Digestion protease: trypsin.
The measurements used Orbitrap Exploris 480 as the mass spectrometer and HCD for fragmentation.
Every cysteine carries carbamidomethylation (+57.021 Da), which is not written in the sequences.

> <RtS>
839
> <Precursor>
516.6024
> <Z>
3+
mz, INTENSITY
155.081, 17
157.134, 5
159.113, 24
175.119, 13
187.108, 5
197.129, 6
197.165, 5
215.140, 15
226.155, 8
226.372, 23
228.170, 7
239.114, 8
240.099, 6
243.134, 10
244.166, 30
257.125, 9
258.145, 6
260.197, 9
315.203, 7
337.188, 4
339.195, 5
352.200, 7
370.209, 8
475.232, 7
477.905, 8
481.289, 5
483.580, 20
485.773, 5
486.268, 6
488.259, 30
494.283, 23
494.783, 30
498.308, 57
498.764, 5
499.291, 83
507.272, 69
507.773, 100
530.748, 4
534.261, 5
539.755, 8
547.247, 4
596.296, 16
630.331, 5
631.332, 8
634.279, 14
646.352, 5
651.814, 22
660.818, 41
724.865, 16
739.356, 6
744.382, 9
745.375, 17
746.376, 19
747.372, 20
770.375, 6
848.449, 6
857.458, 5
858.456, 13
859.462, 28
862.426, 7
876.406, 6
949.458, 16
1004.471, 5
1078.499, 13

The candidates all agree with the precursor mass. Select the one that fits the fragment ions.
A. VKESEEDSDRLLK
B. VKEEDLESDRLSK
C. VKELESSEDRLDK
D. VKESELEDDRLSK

The answer is VKELESSEDRLDK, option C. A count of matched b and y ions gives 6 for A, 4 for B, 10 for C and 6 for D.

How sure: 99%
Peaks accounted for: y5 at 646.352, y7 at 862.426, y8 at 949.458, y8^2 at 475.232, y9 at 1078.499, y9^2 at 539.755, y10^2 at 596.296, y11^2 at 660.818, y12^2 at 724.865, y12^3 at 483.580, b2 at 228.170, y9-18^2 at 530.748, y11-18^2 at 651.814